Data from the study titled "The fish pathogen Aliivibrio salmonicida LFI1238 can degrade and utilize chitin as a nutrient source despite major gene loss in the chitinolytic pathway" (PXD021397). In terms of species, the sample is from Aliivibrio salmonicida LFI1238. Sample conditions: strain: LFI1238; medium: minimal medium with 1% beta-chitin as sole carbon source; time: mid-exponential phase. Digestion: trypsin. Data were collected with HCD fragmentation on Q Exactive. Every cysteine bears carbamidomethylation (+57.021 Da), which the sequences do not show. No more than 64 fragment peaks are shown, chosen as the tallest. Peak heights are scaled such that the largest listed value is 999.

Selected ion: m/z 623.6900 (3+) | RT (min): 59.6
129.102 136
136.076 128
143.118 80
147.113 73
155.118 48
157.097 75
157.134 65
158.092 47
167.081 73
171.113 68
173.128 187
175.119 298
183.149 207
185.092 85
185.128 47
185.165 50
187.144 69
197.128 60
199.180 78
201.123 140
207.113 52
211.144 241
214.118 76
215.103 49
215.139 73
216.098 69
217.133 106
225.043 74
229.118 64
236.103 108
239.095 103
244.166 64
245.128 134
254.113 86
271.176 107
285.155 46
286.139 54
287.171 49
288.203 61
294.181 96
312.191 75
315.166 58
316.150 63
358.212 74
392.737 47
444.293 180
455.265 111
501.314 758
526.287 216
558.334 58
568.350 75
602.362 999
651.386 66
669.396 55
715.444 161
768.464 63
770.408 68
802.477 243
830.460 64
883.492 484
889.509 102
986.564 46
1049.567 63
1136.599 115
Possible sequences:
* IPFPITVDPSSITGGVIR [99%]
Modifications: none
Formula: C86H141N21O25
Monoisotopic mass: 1868.0407 Da
Bond coverage: 15 of 17
Source protein: Flp pilus assembly protein (rcpC, B6EQZ2)
Position in protein: 123-140
Organism: Aliivibrio salmonicida
Neutral mass: 1868.048 Da
Residues the ladder does not order: I1-P2, G15-V16
Peak annotations: {"y6": 602.362, "y5": 501.314, "b8": 883.492, "y1": 175.119, "y8": 802.477, "b2": 211.144, "PITVD internal": 526.287, "a2": 183.149, "TV-CO internal": 173.128, "y4": 444.293, "y7": 715.444, "TV internal": 201.123, "GV-CO internal": 129.102, "PF internal": 245.128, "b11-H2O": 1136.599, "b4": 455.265, "y2-NH3": 271.176, "PF-CO internal": 217.133, "y9": 889.509, "PIT-H2O internal": 294.181, "PS internal": 185.092, "GGV internal": 214.118, "PIT internal": 312.191, "b5": 568.350, "GV internal": 157.097, "b3": 358.212, "PS-H2O internal": 167.081, "IT internal": 215.139, "IT-CO internal": 187.144, "TGG internal": 216.098, "b6-H2O": 651.386, "b7": 768.464, "TVD internal": 316.150, "b10-H2O": 1049.567, "y2": 288.203, "IT-H2O internal": 197.128, "TGGV internal": 315.166, "b6": 669.396, "VD internal": 215.103, "y8-H2O++": 392.737, "y1-NH3": 158.092, "y10": 986.564}